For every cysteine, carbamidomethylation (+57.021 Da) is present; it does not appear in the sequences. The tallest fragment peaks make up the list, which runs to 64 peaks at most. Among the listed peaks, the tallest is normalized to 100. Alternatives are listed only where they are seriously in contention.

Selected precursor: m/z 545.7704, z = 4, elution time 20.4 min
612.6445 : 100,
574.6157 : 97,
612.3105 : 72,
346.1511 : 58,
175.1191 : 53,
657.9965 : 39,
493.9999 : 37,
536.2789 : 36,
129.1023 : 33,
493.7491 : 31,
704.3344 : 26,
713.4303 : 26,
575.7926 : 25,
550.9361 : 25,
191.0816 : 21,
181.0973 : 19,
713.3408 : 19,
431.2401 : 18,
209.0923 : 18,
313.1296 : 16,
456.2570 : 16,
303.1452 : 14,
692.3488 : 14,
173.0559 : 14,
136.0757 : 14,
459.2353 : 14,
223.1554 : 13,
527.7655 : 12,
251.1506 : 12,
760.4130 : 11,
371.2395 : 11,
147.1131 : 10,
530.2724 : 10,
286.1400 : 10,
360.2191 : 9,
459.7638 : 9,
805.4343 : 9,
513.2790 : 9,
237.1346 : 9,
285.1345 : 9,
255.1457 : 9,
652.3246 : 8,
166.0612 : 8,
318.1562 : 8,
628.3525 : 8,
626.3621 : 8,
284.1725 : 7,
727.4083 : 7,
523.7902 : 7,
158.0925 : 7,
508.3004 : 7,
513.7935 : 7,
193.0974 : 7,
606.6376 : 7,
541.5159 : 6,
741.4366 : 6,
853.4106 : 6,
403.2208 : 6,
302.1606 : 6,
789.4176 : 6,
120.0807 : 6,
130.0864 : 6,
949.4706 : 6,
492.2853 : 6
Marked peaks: 175.1191 y1 +R, 456.2570 y4 +PSP, 713.3408 y6 +PC, 575.7926 y10^2, 704.3344 y12^2 +PC, 550.9361 y14^3 +SR, 574.6157 y15^3 +A, 612.3105 y16^3 +L, 657.9965 y17^3 +H, 493.7491 y17^4, 209.0923 b2 +(pyro)-QP, 346.1511 b3 +H, 459.2353 b4 +L, 530.2724 b5 +A, 158.0925 y1-NH3, 255.1457 y2-NH3, 949.4706 y8-NH3, 191.0816 b2-H2O, 181.0973 a2, 318.1562 a3, 431.2401 a4, 541.5159 prec-NH3^4, 223.1554 HL-CO internal, 251.1506 HL internal, 493.9999 y17^4 13C, 612.6445 y16^3 13C
Proposed peptides:
1. (pyro)-QPHLASRPCPSPRPCPSPR (secure, 99%)
Modifications: cyclisation to pyroglutamate on the N-terminus
Calculated monoisotopic mass: 2179.0527 Da
Mass error: -0.1 ppm
Precursor neutral mass: 2179.052 Da

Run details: Organism: Homo sapiens. Conditions of this sample: clinical group: histologically normal; time: adult; material: natural killer cells; extract: basic reversed-phase peptide fractionation; method: basic reversed-phase fractionation, LTQ Orbitrap Elite; fraction: 26. The protease used was trypsin. Fragmentation was done with HCD.